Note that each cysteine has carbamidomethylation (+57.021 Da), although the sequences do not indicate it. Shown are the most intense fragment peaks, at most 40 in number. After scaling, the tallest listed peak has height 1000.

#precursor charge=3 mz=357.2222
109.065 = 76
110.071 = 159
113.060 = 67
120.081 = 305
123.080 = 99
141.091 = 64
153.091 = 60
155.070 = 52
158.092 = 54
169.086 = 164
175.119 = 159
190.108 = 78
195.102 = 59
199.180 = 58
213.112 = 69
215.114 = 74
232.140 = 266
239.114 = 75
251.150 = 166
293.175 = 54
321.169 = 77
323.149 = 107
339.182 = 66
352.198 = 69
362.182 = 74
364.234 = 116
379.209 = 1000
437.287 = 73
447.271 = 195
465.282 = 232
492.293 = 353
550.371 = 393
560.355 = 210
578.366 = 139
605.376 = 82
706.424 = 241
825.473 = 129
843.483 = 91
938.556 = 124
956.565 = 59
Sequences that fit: {"LLHTILFGR": 0.99}
Theoretical neutral mass: 1068.6444 Da
Cleavages seen: 8 of 8
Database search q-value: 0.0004
From protein: DNA ligase 1-like (LOC104223389, A0A1U7W3E8)
Residues: 274-282
Identified fragments: 379.21 [y3+]; 550.37 [a5+]; 492.29 [y4+]; 120.08 [immonium F]; 232.14 [y2+]; 706.42 [y6+]; 465.28 [b4+]; 560.36 [b5-H2O+]; 447.27 [b4-H2O+]; 251.15 [internal LH]; 110.07 [immonium H]; 175.12 [y1+]; 578.37 [b5+]; 825.47 [y7-H2O+]; 938.56 [y8-H2O+]; 364.23 [b3+]; 843.48 [y7+]; 605.38 [y5+]; 190.11 [y3++]; 239.11 [internal HT]; 215.11 [y2-NH3+]; 362.18 [y3-NH3+]; 437.29 [a4+]; 352.20 [internal LHT]; 956.57 [y8+]; 199.18 [a2+]; 158.09 [y1-NH3+]

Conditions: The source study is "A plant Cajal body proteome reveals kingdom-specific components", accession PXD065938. Organism: Nicotiana benthamiana. Sample conditions: material: leaf nuclear fractions and isolated Cajal bodies; extract: fluorescence-activated sorted nuclei and particles, crosslink reversed; method: label-free, Orbitrap Exploris 480, top20 HCD; pooled peak list. For digestion, trypsin was used. Where isotope peaks gave a fragment's charge, it was converted to its singly charged m/z.